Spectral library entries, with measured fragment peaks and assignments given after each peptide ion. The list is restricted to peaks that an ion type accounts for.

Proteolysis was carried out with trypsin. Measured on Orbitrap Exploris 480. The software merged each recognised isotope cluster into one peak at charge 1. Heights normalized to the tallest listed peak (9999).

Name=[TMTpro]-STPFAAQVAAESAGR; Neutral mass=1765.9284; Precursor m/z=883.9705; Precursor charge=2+
| ProductMz | Abundance | annotation |
| ----- | ----- | ----- |
| 1766.930 | 9999 | parent |
| 1274.645 | 4124 | y13 |
| 493.292 | 1371 | b2 |
| 392.246 | 1357 | b1 |
| 390.209 | 1286 | y4 |
| 661.325 | 858 | y7 |
| 1375.686 | 733 | y14 |
| 959.486 | 666 | y10 |
| 808.452 | 614 | b5 |
| 1007.540 | 586 | b7 |
| 305.213 | 574 | intact tag |
| 465.299 | 557 | a2 |
| 175.119 | 551 | y1 |
| 879.490 | 512 | b6 |
| 760.394 | 413 | y8 |
| 737.414 | 386 | b4 |
| 364.251 | 360 | a1 |
| 475.283 | 360 | b2-H2O |
| 590.287 | 281 | y6 |
| 158.092 | 253 | y1-NH3 |
| 888.446 | 229 | y9 |
| 215.114 | 191 | y2-NH3 |
END
Confidence: confident